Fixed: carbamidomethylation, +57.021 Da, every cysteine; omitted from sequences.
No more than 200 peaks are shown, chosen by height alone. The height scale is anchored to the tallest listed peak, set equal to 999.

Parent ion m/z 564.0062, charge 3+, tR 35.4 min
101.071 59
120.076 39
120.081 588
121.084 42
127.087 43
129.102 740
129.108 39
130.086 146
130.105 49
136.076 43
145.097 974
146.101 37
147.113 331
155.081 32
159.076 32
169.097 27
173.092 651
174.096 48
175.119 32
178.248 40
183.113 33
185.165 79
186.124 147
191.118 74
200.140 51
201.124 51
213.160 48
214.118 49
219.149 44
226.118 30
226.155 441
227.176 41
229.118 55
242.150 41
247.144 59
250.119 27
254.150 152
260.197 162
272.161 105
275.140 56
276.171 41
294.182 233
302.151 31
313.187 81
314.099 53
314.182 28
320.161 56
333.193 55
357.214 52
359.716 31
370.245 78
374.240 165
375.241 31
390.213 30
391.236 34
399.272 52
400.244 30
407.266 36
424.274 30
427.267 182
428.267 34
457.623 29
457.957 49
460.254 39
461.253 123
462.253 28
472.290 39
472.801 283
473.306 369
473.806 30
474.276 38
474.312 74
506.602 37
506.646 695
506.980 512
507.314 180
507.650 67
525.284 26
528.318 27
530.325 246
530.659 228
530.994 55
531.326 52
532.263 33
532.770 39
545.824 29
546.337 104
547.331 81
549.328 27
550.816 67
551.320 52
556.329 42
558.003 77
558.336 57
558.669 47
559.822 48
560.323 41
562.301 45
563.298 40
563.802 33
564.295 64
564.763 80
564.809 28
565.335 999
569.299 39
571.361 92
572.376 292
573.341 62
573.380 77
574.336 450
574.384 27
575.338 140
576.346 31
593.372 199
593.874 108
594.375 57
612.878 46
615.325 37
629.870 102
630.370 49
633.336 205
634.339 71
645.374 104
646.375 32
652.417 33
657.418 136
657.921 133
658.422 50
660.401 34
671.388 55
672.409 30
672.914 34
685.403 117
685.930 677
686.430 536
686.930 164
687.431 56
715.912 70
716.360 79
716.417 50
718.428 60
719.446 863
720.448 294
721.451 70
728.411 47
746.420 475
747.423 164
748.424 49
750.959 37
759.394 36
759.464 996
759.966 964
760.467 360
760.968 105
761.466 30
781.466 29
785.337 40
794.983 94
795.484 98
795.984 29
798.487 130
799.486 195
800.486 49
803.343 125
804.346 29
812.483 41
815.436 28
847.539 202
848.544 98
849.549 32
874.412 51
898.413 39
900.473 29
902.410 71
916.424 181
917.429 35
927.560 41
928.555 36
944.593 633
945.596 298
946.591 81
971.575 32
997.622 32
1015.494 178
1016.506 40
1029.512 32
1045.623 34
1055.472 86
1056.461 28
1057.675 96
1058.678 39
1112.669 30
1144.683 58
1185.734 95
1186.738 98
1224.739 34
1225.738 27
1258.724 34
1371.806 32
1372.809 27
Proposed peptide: TAFGKGALPKFVVNIK
Confidence: 99%
PTMs: none
Chemical formula: C81H132N20O19
Monoisotopic mass: 1688.9978 Da
Precursor mass error: -0.6 ppm
Matched intensity: 72%
Cleavages seen: 15 of 15
Order not fixed by the main ion series: none
Fragment annotation: y1 = 147.113, y2 = 260.197, y3 = 374.240, y4 = 473.306, y5 = 572.376, y6 = 719.446, y7 = 847.539, y7(2+) = 424.274, y8 = 944.593, y8(2+) = 472.801, y9 = 1057.675, y11 = 1185.734, y11(2+) = 593.372, y12(2+) = 657.418, y13(2+) = 685.930, y13(3+) = 457.623, y14(2+) = 759.464, y14(3+) = 506.646, y15(2+) = 794.983, y15(3+) = 530.325, b2 = 173.092, b3 = 320.161, b6 = 562.301, b7 = 633.336, b8 = 746.420, b10 = 971.575, b11(2+) = 559.822, b14(2+) = 715.912, y1-H2O = 129.102, y1-NH3 = 130.086, y3-NH3 = 357.214, y8-NH3 = 927.560, b2-H2O = 155.081, b3-H2O = 302.151, b7-H2O = 615.325, b8-H2O = 728.411, b11-H2O(2+) = 550.816, a2 = 145.097, a8 = 718.428, p-H2O(3+) = 558.003, int(GK) = 186.124, int(VN) = 214.118, int(FV-CO) = 219.149, int(PK) = 226.155, int(GAL) = 242.150, int(FV) = 247.144, int(KF) = 276.171, int(VVN) = 313.187, int(GKGA) = 314.182, int(FGK) = 333.193, int(KGAL) = 370.245, int(KFV) = 375.241, int(FGKG) = 390.213, int(FVVN) = 460.254, int(PKFV) = 472.290, int(PKFVV) = 571.361, int(PKFVVN) = 685.403, imm(F) = 120.081, imm(F) isotope = 121.084, y1-H2O isotope = 130.105, a2 isotope = 146.101, b2 isotope = 174.096, y4 isotope = 474.312, y14(3+) isotope = 506.980, y14(3+) 2nd isotope = 507.314, y14(3+) 3rd isotope = 507.650, y15(3+) isotope = 530.659, y15(3+) 2nd isotope = 530.994, y15(3+) 3rd isotope = 531.326, b11-H2O(2+) isotope = 551.320, p-H2O(3+) isotope = 558.336, p-H2O(3+) 2nd isotope = 558.669, b11(2+) isotope = 560.323, y5 isotope = 573.380, y5 2nd isotope = 574.384, y11(2+) isotope = 593.874, y11(2+) 2nd isotope = 594.375, b7 isotope = 634.339, y12(2+) isotope = 657.921, y12(2+) 2nd isotope = 658.422, y13(2+) isotope = 686.430, y13(2+) 2nd isotope = 686.930, y13(2+) 3rd isotope = 687.431, b14(2+) isotope = 716.417, y6 isotope = 720.448, y6 2nd isotope = 721.451, b8 isotope = 747.423, b8 2nd isotope = 748.424, y14(2+) isotope = 759.966, y14(2+) 2nd isotope = 760.467, y14(2+) 3rd isotope = 760.968, y15(2+) isotope = 795.484, y15(2+) 2nd isotope = 795.984, y7 isotope = 848.544, y7 2nd isotope = 849.549, y8 isotope = 945.596, y8 2nd isotope = 946.591, y9 isotope = 1058.678, y11 isotope = 1186.738

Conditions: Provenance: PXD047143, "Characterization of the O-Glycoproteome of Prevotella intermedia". The sample material stems from Prevotella intermedia ATCC 25611 = DSM 20706. The sample: strain: ATCC 25611. Proteolysis: trypsin. MS used: Orbitrap Fusion Lumos.